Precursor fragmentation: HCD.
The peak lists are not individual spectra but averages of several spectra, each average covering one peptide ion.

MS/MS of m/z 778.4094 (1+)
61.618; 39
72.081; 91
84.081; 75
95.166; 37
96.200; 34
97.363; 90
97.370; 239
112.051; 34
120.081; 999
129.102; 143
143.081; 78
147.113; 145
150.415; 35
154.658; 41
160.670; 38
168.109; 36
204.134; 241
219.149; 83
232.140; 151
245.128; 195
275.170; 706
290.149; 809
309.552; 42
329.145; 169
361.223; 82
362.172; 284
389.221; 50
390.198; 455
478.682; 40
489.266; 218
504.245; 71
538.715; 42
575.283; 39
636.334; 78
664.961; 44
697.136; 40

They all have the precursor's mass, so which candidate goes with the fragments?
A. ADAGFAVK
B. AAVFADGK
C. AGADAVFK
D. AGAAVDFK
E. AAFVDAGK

Answer: E
A count of matched b and y ions gives 1 for A, 7 for B, 1 for C, 1 for D and 11 for E.

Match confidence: 0.99
Labelled peaks:
imm. V: 72.08
imm. K-NH3: 84.08
imm. F: 120.08
y1-H2O: 129.10
b2: 143.08
y1: 147.11
y2: 204.13
y3: 275.17
b3: 290.15
a4: 361.22
internal-FVD: 362.17
b4: 389.22
y4: 390.20
y5: 489.27
b5: 504.25
b6: 575.28
y6: 636.33